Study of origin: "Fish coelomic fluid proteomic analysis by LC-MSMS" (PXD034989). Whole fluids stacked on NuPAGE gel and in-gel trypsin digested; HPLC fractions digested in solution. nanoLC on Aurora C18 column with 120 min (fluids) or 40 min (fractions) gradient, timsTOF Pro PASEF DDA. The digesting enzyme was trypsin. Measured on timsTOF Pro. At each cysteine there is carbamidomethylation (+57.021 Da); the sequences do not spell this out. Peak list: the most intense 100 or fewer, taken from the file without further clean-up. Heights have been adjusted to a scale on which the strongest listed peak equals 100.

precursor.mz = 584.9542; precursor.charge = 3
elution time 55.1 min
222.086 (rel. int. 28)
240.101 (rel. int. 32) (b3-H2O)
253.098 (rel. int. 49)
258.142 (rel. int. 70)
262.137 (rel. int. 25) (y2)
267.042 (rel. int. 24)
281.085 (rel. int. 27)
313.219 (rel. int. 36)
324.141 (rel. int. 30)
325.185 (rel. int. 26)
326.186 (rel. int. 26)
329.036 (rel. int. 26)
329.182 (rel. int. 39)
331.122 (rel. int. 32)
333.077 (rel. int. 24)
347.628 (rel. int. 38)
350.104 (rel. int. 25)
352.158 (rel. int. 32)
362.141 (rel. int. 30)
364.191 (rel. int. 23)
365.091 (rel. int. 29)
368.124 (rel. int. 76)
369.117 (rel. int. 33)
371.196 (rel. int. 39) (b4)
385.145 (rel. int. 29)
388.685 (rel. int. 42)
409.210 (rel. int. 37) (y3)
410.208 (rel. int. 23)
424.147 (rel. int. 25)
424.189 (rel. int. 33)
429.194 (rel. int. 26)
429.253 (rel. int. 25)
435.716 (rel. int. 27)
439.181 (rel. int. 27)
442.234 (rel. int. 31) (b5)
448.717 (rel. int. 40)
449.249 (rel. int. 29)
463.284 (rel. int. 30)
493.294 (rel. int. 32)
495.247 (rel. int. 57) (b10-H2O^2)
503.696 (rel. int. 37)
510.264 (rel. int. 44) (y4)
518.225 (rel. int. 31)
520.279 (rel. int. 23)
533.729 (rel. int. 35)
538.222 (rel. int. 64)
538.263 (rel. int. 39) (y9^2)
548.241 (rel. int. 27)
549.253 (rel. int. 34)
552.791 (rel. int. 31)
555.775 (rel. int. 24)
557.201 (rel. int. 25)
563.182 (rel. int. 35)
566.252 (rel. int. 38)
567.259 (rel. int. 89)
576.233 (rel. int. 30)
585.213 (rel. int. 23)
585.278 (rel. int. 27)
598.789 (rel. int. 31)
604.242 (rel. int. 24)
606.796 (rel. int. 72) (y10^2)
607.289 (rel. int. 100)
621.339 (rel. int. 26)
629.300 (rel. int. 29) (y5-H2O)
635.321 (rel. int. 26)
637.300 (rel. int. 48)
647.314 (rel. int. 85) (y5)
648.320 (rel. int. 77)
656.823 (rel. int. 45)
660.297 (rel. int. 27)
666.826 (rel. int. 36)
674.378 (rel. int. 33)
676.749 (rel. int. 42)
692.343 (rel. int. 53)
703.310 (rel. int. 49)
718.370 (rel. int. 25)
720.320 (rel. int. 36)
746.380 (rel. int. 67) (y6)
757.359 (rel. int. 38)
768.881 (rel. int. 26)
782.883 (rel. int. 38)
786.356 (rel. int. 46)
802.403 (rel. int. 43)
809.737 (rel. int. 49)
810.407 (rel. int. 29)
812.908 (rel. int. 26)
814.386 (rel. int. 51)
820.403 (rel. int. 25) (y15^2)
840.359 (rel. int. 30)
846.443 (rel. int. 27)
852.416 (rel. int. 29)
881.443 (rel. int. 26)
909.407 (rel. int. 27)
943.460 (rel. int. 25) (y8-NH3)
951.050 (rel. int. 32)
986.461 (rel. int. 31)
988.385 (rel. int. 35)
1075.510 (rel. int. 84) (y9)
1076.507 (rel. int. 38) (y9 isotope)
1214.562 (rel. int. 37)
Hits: {"[Acetyl]-ASGIAVHDDVVHTFDK": "99%"}
Elemental formula: C77H117N21O26; Error: -4.0 ppm; Bond coverage: 10 of 15; Observed mass: 1751.841 Da; Order not fixed by the main ion series: S2-I4, D8-V10, D15-K16